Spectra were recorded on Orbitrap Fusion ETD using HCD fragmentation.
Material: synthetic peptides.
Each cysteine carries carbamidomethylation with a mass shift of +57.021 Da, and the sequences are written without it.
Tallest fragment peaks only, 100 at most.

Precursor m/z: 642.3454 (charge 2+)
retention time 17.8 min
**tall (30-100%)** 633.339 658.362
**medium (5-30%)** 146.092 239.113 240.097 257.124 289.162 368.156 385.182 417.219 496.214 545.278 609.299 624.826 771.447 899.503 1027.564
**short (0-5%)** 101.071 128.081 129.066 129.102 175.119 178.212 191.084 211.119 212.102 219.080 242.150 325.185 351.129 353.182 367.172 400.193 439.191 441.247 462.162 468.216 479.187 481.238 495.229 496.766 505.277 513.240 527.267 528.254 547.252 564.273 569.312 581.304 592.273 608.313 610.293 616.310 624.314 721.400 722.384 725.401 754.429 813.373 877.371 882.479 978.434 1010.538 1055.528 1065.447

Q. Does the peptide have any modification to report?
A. Nope.

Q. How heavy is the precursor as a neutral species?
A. 1282.676 Da, which is the difference m/z − 1.00728 multiplied by 2.

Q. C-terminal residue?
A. Arginine, written R.

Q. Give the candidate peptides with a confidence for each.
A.
- QQQQILQQNR (99%)

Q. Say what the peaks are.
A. {"175.119": "y1", "289.162": "y2", "417.219": "y3", "545.278": "y4", "658.362": "y5", "771.447": "y6", "899.503": "y7", "1027.564": "y8", "257.124": "b2", "385.182": "b3", "513.240": "b4", "400.193": "y3-NH3", "527.267": "y4-H2O", "528.254": "y4-NH3", "882.479": "y7-NH3", "1010.538": "y8-NH3", "239.113": "b2-H2O", "240.097": "b2-NH3", "367.172": "b3-H2O", "368.156": "b3-NH3", "495.229": "b4-H2O", "496.214": "b4-NH3", "608.313": "b5-H2O", "609.299": "b5-NH3", "721.400": "b6-H2O", "722.384": "b6-NH3", "101.071": "a1", "633.339": "precursor-H2O^2", "242.150": "QI internal", "610.293": "b5-NH3+i"}

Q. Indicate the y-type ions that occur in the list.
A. y1, y2, y3, y4, y5, y6, y7 and y8.

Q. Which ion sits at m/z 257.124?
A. Peak m/z 257.124 -> b2: the first 2 residues (QQ), charge 1+.

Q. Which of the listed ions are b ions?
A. b2, b3 and b4.